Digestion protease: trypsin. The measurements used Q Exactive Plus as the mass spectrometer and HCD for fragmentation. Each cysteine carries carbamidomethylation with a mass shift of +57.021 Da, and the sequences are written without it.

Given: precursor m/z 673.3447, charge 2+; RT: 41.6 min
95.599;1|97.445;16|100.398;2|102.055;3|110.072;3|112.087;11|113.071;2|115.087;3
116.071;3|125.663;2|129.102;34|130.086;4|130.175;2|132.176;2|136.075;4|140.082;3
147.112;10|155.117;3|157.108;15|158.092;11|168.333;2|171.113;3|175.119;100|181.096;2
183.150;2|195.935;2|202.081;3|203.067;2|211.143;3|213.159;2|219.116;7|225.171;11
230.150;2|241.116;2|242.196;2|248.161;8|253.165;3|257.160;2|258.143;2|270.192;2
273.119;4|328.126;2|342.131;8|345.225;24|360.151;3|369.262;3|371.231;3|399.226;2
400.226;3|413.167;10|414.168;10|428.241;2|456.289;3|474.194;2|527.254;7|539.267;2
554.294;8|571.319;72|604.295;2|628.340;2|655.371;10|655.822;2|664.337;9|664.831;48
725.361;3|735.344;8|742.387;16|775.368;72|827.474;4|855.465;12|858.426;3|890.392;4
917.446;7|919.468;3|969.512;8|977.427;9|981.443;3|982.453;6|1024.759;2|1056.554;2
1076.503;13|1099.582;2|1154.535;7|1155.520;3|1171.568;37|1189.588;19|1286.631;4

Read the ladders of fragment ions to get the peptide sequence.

The precursor has m/z 673.3447 and charge 2+, which gives a neutral mass of 1344.675 Da.

In the y series, reading runs from the C-terminus and begins at water plus a proton (19.018):
y1 175.119: +156.101 = R
y? 604.295: +429.176 = an unread stretch
y? 775.368: +171.073 = possibly G + N
y? 890.392: +115.024 = D
y? 977.427: +87.035 = S
y? 1076.503: +99.076 = V
y? 1189.588: +113.085 = L/I
Final y -> MH+: 156.09 = R

b ladder (N-terminus first), start = proton (1.007):
b2 270.192: +269.185 = possibly L/I + R
b3 369.262: +99.070 = V
b4 456.289: +87.027 = S
b5 571.319: +115.030 = D
b6 628.340: +57.021 = G
b7 742.387: +114.047 = N
b8 855.465: +113.078 = L/I
b9 969.512: +114.047 = N
b10 1056.554: +87.042 = S
b11 1171.568: +115.014 = D
Remainder from the last b ion to MH+ minus water: 156.10 = R

The spectrum matches RLVSDGNINSDR, whose calculated mass is 1344.675 Da. The masses do not tell L from I, so that choice is not read from the ladders.

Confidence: very high, 99%
What each peak is: 175.119 y1 +R; 604.295 y5; 775.368 y7 +GN; 890.392 y8 +D; 977.427 y9 +S; 1076.503 y10 +V; 1189.588 y11 +L; 270.192 b2 +RL; 369.262 b3 +V; 456.289 b4 +S; 571.319 b5 +D; 628.340 b6 +G; 742.387 b7 +N; 855.465 b8 +I; 428.241 b8^2; 969.512 b9 +N; 1056.554 b10 +S; 1171.568 b11 +D; 157.108 y1-H2O; 158.092 y1-NH3; 273.119 y2-NH3; 360.151 y3-NH3; 474.194 y4-NH3; 253.165 b2-NH3; 554.294 b5-NH3; 725.361 b7-NH3; 1154.535 b11-NH3; 242.196 a2; 827.474 a8; 664.337 precursor-H2O^2; 664.831 precursor-NH3^2; 202.081 internal NS; 203.067 internal SD; 213.159 internal LV; 112.087 immonium R-NH3